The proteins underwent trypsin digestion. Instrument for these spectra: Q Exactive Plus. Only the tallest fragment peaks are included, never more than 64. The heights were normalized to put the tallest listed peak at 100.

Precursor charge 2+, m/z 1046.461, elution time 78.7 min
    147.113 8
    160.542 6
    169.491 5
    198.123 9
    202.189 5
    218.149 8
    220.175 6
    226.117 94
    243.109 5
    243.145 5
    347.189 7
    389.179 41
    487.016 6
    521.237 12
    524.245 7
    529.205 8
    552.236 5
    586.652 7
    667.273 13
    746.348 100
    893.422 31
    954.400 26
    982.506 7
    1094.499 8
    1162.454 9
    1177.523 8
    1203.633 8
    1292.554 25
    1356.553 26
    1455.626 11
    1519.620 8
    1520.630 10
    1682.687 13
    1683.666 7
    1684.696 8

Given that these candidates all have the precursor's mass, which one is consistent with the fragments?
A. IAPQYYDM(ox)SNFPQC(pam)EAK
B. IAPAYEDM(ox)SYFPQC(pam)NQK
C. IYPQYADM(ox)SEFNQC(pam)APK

A fits best.

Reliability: high, 90%
Labelled peaks: y1 at 147.113; int. PQ-28 at 198.123; y2 at 218.149; int. PQ at 226.117; y3 at 347.189; int. PQY at 389.179; y4 at 521.237; int. PQC(pam)E at 529.205; int. PQYYD at 667.273; y6 at 746.348; y7 at 893.422; y15^2 at 954.400; y9 at 1094.499; y10-64 at 1177.523; y11-64 at 1292.554; y11 at 1356.553; y12-64 at 1455.626; y12 at 1519.620; y12+i at 1520.630; y13 at 1682.687